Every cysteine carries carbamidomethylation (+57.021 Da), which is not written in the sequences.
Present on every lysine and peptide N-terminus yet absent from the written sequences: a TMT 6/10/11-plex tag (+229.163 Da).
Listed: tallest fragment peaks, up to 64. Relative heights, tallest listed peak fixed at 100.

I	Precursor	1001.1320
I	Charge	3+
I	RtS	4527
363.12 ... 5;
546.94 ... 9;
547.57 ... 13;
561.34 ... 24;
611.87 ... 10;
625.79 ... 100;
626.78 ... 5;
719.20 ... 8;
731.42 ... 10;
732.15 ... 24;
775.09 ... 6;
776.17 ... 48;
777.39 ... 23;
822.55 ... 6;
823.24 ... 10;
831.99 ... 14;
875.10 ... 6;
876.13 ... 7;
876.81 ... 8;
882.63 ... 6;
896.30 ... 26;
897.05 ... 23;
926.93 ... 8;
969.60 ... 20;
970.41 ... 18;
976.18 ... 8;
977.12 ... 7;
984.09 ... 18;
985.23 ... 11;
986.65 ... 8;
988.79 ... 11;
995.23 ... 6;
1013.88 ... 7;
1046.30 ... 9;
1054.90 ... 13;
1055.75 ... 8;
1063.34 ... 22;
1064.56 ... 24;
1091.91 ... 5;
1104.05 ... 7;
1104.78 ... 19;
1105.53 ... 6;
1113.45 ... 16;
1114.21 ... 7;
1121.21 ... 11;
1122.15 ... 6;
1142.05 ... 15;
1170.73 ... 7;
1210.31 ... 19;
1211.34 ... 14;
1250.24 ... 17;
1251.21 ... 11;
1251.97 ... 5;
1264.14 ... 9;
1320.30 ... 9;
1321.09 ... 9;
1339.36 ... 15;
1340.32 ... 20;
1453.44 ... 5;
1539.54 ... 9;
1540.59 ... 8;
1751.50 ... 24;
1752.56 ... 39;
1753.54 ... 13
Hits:
  ESGYCTGHEPDSLEFSTVGGWISTR	0.99
Modified residues: only the fixed ones; Calculated mass: 3000.3763 Da; Bond coverage: 14 of 24; From protein: Alkyldihydroxyacetonephosphate synthase, peroxisomal (Agps, Q8C0I1); Position in protein: 280-304; Observed mass: 3000.374 Da; Order taken from the database: E1-G7, P10-D11, W21-I22, S23-R25
What each peak is:
mz,ion
625.79,b9^2+
776.17,y7
896.30,b14^2+
1751.50,y16
1063.34,y10
969.60,b15^2+
1210.31,y11
984.09,b7
1250.24,b9
1113.45,b18^2+
1142.05,b19^2+
1339.36,y12
831.99,b13^2+
1211.34,y11 isotope
1054.90,b17-18^2+
1251.21,b9 isotope
1121.21,b8
985.23,b7 isotope
731.42,b11^2+
1320.30,b22^2+
1539.54,y14
1046.30,y10-17
876.81,y16^2+
719.20,y6
1540.59,y14 isotope
976.18,y9
1170.73,b20^2+
822.55,b13-18^2+
775.09,b12^2+
875.10,y8
1122.15,b8 isotope
363.12,y3

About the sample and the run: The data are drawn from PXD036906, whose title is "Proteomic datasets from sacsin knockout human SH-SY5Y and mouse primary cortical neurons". The sample originates from Mus musculus. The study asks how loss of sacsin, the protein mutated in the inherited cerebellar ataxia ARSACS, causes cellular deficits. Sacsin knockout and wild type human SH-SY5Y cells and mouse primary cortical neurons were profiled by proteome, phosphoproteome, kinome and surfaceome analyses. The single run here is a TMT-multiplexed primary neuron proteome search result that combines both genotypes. Enzyme: trypsin. Frag. method: CID. Fragment masses are of low resolution, good to about 0.5 m/z.